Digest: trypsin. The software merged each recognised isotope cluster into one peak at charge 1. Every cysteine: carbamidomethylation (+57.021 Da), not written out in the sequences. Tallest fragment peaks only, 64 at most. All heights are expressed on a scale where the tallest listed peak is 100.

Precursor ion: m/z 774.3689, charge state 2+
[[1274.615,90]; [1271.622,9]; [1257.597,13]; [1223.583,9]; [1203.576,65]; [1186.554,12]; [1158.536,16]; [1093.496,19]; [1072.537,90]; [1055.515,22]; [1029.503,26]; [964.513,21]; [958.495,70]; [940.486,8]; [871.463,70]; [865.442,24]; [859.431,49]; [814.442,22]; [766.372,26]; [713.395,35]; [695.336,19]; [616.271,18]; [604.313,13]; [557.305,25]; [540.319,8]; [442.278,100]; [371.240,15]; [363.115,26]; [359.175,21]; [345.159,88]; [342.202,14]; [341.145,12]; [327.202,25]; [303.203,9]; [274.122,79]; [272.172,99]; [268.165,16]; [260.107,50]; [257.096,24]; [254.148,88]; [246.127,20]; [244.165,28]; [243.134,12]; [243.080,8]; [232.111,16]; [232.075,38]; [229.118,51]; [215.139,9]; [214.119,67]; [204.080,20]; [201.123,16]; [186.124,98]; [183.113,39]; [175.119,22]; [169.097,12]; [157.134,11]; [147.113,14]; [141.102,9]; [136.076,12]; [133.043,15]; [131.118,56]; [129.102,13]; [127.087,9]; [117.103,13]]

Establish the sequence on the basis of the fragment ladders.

The precursor appears at m/z 774.3689 with charge 2+; its neutral mass is 1546.723 Da.

y ions: C-terminus first, starting mass water plus a proton (19.018):
y1 175.119: +156.101 = R
y2 272.172: +97.053 = P
y3 371.240: +99.068 = V
y4 442.278: +71.038 = A
y5 557.305: +115.027 = D
y 713.395: +156.090 = tentatively R, or G + V, order unknown
y 814.442: +101.047 = T
y 871.463: +57.021 = G
y 958.495: +87.032 = S
y 1072.537: +114.042 = N
y 1203.576: +131.039 = M
y 1274.615: +71.039 = A
Remainder from the last y ion to MH+: 273.12 = tentatively C(+57.02) + L/I, or S + W, order unknown

b fragments, read from the N-terminus, starting with one proton (1.007):
b2 274.122: +273.115 = tentatively C(+57.02) + L/I, or S + W, order unknown
b3 345.159: +71.037 = A

Result: (273.115 Da)AMNSGT(156.090 Da)DAVPR, incomplete where a mass is shown.

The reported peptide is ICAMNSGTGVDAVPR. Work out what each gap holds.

The gap of 273.115 is IC[Carbamidomethyl], calculated 273.115.
The gap of 156.090 is GV, calculated 156.090.
Total: 1546.723 Da calculated, 1546.723 Da from the precursor.

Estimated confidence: very strong
Peak annotations: 442.278: y4, 272.172: y2, 1072.537: y11, 1274.615: y13, 345.159: b3, 274.122: b2, 871.463: y9, 958.495: y10, 1203.576: y12, 232.075: internal CA, 713.395: y7, 363.115: internal CAM, 557.305: y5, 175.119: y1, 1055.515: y11-NH3, 814.442: y8, 204.080: internal CA-CO, 246.127: a2, 268.165: internal AVP, 133.043: immonium C(cam), 371.240: y3, 1257.597: y13-NH3, 1186.554: y12-NH3, 940.486: y10-H2O